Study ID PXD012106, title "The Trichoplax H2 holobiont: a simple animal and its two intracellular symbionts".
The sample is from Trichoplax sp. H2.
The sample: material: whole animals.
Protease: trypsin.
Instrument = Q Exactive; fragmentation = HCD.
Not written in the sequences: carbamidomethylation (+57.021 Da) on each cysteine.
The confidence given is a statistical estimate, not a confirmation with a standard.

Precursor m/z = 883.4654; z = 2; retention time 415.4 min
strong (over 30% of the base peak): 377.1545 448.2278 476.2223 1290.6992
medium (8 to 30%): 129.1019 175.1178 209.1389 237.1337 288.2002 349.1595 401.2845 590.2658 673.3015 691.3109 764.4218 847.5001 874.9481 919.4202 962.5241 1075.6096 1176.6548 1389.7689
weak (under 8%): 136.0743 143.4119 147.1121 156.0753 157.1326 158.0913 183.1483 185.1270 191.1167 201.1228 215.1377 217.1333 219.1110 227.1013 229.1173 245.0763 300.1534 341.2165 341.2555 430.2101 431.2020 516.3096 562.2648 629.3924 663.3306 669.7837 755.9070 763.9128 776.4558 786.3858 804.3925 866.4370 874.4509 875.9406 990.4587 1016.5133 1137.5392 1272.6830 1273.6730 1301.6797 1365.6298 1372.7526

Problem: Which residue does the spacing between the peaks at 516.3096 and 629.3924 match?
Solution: Spacing 113.0828 -> leucine or isoleucine (L/I), residue mass 113.0841.

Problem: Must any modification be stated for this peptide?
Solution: Yes, it is modified: cyclisation to pyroglutamate on the N-terminus.

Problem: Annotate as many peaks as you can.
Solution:
ion	m/z
y1 +R	175.1178
y2 +I	288.2002
y3 +L	401.2845
y4 +D	516.3096
y5 +L	629.3924
y6 +F	776.4558
y7 +A	847.5001
y8 +D	962.5241
y9 +L	1075.6096
y10 +T	1176.6548
y11 +N	1290.6992
y12 +V	1389.7689
y13 2+ +H	763.9128
b3 +[-17.0265]-QQH	377.1545
b4 +V	476.2223
b5 +N	590.2658
b6 +T	691.3109
b7 +L	804.3925
b8 +D	919.4202
b9 +A	990.4587
b10 +F	1137.5392
b12 +LD	1365.6298
y1-NH3	158.0913
y11-H2O	1272.6830
y11-NH3	1273.6730
y12-NH3	1372.7526
b6-H2O	673.3015
b7-H2O	786.3858
a3	349.1595
a4	448.2278
p-H2O 2+	874.4509
p-NH3 2+	874.9481
int(AF-CO)	191.1167
int(LD-CO)	201.1228
int(HV-CO)	209.1389
int(TL)	215.1377
int(AF)	219.1110
int(LD)	229.1173
int(HV)	237.1337
int(LDA)	300.1534

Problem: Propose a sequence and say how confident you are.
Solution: {"[-17.0265]-QQHVNTLDAFLDLIR": 0.99}

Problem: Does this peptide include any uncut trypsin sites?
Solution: Missed cleavages: none.

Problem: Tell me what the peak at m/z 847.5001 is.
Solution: It is y7 at m/z 847.5001: the last 7 residues (AFLDLIR), charge 1+.

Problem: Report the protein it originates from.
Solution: Amino acid transporter (TRIADDRAFT_11741, B3S4X4, Trichoplax adhaerens), residues 107 to 121.

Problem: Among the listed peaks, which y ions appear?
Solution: y1, y2, y3, y4, y5, y6, y7, y8, y9, y10, y11, y12 and y13.